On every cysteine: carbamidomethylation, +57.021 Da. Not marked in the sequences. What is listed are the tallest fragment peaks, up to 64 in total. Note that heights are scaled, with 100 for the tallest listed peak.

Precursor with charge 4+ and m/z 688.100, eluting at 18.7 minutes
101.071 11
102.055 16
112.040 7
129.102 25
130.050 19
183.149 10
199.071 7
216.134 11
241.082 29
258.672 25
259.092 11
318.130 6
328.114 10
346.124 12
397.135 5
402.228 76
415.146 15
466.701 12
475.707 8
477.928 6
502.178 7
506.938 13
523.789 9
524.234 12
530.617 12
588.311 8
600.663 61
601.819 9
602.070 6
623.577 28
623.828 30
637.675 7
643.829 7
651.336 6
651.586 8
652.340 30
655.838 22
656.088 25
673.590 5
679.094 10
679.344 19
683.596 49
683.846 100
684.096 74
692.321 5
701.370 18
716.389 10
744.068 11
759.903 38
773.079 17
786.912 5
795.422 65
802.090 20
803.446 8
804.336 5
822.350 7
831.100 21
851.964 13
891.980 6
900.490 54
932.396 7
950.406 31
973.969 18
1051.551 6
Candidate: [Acetyl]-SESSSKSSQPLASKQEKDGTEKRGR
Confidence in the match: 99%
Molecular formula: C110H189N37O45; Matched intensity: 91%; Protein: High mobility group protein HMG-I/HMG-Y (HMGA1, P17096); Protein's organism: Homo sapiens; Observed mass: 2748.371 Da; Residues the ladder does not order: K17-D18, G19-E21, K22-R25
Labelled peaks:
101.071 11 Q immonium
102.055 16 a1
112.040 7 ?
129.102 25 ?
130.050 19 b1
183.149 10 ?
199.071 7 ?
216.134 11 int SK
241.082 29 b2-18
258.672 25 y4(2+)
259.092 11 b2
318.130 6 a3
328.114 10 b3-18
346.124 12 b3
397.135 5 ?
402.228 76 y7(2+)
415.146 15 b4-18
466.701 12 b9-18(2+)
475.707 8 b9(2+)
477.928 6 y12(3+)
502.178 7 b5-18
506.938 13 y13(3+)
523.789 9 y9(2+)
524.234 12 b10(2+)
530.617 12 y14(3+)
588.311 8 y10(2+)
600.663 61 y16(3+)
601.819 9 y22(4+)
602.070 6 y22(4+) M+1
623.577 28 y23(4+)
623.828 30 y23(4+) M+1
637.675 7 ?
643.829 7 y11-17(2+)
651.336 6 ?
651.586 8 ?
652.340 30 y11(2+)
655.838 22 y24(4+)
656.088 25 y24(4+) M+1
673.590 5 ?
679.094 10 ?
679.344 19 ?
683.596 49 p-18(4+)
683.846 100 p-17(4+)
684.096 74 p-17(4+) M+1
692.321 5 ?
701.370 18 y19(3+)
716.389 10 y12(2+)
744.068 11 y20(3+)
759.903 38 y13(2+)
773.079 17 y21(3+)
786.912 5 y14-17(2+)
795.422 65 y14(2+)
802.090 20 y22(3+)
803.446 8 y7
804.336 5 b8-18
822.350 7 b8
831.100 21 y23(3+)
851.964 13 y15(2+)
891.980 6 y16-17(2+)
900.490 54 y16(2+)
932.396 7 b9-18
950.406 31 b9
973.969 18 b18(2+)
1051.551 6 y19(2+)

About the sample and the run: Origin (species): Homo sapiens. Conditions of this sample: strain: K562; material: cytoplasmic fraction; extract: total protein; method: nanoLC-MS/MS Q Exactive Plus, data-dependent. Digest: trypsin. For these spectra the fragmentation method was HCD.